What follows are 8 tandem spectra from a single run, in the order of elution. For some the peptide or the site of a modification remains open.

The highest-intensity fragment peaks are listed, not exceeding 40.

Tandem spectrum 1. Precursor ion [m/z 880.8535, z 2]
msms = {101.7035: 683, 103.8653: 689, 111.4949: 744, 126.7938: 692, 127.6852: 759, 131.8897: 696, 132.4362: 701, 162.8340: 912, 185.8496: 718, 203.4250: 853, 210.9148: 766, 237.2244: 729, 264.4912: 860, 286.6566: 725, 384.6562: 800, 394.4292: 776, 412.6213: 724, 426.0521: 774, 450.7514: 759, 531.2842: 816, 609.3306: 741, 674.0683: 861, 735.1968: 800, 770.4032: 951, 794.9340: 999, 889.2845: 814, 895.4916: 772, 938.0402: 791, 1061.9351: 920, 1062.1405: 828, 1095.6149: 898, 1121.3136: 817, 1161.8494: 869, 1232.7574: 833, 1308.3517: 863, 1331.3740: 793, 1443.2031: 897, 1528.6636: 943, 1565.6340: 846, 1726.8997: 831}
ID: none found

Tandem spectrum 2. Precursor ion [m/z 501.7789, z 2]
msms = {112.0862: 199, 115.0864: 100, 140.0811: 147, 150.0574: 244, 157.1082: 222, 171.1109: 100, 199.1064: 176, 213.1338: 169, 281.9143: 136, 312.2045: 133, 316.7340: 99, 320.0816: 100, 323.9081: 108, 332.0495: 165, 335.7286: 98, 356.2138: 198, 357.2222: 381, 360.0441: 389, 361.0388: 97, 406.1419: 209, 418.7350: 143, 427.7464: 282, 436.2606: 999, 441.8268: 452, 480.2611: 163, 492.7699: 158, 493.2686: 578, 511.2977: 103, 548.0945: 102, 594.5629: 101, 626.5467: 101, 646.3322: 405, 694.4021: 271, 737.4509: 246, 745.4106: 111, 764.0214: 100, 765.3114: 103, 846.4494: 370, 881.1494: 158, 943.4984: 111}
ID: unknown

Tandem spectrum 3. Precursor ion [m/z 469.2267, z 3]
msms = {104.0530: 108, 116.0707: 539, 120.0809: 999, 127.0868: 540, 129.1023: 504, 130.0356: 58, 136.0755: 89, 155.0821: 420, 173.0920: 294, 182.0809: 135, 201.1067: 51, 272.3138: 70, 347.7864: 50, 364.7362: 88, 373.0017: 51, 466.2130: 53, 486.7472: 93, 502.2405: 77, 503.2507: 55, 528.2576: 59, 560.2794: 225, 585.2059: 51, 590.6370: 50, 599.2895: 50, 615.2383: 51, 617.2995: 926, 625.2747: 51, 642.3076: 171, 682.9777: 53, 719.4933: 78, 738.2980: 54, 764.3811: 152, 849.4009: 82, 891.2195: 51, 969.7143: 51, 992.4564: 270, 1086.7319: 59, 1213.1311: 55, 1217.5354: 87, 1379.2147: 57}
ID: GPMKGGNFGGRSSGP, high, 99%
PTMs: none | Molecular formula: C58H92N20O19S | Theoretical neutral mass: 1404.6568 Da | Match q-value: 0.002 | Stretches of unproven order: G1-P2, M3-K4, R11-S13
Ion assignments:
- 116.0707: y1
- 173.0920: y2
- 503.2507: y5
- 560.2794: y6
- 617.2995: y7
- 764.3811: y8
- 992.4564: y11
- 155.0821: b2
- 528.2576: b6
- 642.3076: b7
- 599.2895: y7-18
- 625.2747: b7-17
- 127.0868: a2
- 104.0530: immonium M
- 120.0809: immonium F

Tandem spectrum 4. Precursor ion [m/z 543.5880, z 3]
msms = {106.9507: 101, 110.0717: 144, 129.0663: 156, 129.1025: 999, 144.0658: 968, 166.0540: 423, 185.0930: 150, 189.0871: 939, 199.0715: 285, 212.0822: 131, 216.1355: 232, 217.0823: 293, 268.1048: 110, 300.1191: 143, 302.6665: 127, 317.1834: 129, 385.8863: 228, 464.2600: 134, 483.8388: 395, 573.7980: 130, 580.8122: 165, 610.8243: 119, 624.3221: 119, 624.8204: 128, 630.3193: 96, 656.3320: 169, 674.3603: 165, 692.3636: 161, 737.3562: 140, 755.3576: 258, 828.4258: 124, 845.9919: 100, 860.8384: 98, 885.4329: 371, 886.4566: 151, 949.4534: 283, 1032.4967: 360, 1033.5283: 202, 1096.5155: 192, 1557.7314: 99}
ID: DTTSKFGHGRFQTM[Oxidation], fairly high, 90%
PTMs: oxidation on M14 | Molecular formula: C69H105N21O23S | Theoretical neutral mass: 1627.7413 Da | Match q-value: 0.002 | Protein's organism: Homo sapiens | Stretches of unproven order: D1-T2, S4-K5, G9-T13
Ion assignments:
- 166.0540: y1
- 755.3576: y6
- 949.4534: y8
- 1096.5155: y9
- 656.3320: y11(2+)
- 217.0823: b2
- 737.3562: b7
- 624.3221: y11-64(2+)
- 199.0715: b2-18
- 300.1191: b3-18
- 189.0871: a2
- 317.1834: int TSK
- 110.0717: immonium H
- 624.8204: y11-64(2+)+i

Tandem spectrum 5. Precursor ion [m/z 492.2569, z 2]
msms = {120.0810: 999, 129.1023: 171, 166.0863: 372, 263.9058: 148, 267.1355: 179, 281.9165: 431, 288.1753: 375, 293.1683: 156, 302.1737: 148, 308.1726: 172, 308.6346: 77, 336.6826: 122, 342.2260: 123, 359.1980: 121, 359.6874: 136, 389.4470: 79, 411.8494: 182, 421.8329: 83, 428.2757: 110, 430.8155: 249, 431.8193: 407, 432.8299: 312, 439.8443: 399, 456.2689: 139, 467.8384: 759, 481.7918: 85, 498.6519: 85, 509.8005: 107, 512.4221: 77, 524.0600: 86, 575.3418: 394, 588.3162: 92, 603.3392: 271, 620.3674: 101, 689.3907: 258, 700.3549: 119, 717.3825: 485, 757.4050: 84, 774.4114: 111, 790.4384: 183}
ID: GKRGGFNTF, fairly high, 90%
PTMs: none | Molecular formula: C44H66N14O12 | Theoretical neutral mass: 982.4985 Da | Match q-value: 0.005 | Protein's organism: Homo sapiens | Stretches of unproven order: G1-R3
Ion assignments:
- 166.0863: y1
- 267.1355: y2
- 342.2260: b3
- 456.2689: b5
- 603.3392: b6
- 302.1737: b6(2+)
- 717.3825: b7
- 359.1980: b7(2+)
- 293.1683: b6-18(2+)
- 700.3549: b7-17
- 428.2757: a5
- 575.3418: a6
- 689.3907: a7
- 120.0810: immonium F

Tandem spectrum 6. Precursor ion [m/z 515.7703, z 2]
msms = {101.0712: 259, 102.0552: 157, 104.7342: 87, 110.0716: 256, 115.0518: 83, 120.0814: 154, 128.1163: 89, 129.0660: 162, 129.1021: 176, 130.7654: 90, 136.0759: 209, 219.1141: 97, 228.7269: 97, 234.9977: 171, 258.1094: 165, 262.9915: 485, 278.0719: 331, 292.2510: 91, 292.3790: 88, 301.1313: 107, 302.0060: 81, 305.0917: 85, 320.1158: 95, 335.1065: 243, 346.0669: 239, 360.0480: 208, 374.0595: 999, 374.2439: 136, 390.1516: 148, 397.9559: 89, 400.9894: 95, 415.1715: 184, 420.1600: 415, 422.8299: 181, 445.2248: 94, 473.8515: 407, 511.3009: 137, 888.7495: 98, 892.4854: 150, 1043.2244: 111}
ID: not identified

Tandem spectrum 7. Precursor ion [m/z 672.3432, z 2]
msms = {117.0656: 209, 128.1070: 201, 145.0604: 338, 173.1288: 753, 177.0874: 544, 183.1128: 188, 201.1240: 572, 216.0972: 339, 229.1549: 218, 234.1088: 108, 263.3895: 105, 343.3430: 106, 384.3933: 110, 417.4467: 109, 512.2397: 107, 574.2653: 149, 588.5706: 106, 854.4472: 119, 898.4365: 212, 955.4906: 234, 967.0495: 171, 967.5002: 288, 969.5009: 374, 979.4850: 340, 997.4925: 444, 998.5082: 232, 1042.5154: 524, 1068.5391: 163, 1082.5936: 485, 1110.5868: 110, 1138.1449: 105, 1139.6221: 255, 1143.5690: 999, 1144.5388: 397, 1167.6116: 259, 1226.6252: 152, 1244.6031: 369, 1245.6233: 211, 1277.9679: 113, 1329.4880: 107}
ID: VTTSTRTYSLGSA, high, 99%
PTMs: none | Molecular formula: C56H94N16O22 | Theoretical neutral mass: 1342.6729 Da | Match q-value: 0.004 | Protein's organism: Homo sapiens | Stretches of unproven order: R6-S9, S12-A13
Ion assignments:
- 177.0874: y2
- 234.1088: y3
- 854.4472: y8
- 955.4906: y9
- 1042.5154: y10
- 1143.5690: y11
- 1244.6031: y12
- 201.1240: b2
- 997.4925: b9
- 1110.5868: b10
- 1167.6116: b11
- 216.0972: y3-18
- 1226.6252: y12-18
- 183.1128: b2-18
- 979.4850: b9-18
- 173.1288: a2
- 969.5009: a9
- 1082.5936: a10
- 117.0656: int GS-28
- 145.0604: int GS

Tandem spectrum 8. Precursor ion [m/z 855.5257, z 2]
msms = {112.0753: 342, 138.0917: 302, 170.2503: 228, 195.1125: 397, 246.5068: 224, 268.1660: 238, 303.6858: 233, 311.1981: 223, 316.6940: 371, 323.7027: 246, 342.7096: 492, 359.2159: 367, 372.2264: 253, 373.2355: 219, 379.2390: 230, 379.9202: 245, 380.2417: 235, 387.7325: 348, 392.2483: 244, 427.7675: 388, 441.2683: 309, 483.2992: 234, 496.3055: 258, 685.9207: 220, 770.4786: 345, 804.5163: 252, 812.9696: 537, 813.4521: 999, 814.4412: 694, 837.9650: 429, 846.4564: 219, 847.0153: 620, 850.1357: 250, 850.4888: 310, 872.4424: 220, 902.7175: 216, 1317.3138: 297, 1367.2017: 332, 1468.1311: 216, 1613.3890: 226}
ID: not identified

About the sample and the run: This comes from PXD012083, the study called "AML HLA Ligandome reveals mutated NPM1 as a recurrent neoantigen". The sample material stems from Homo sapiens. The sample: material: peripheral blood mononuclear cells; clinical group: acute myeloid leukemia; extract: HLA-bound peptides (immunoprecipitation). No protease step here; the peptides were measured undigested. Precursor fragmentation: HCD.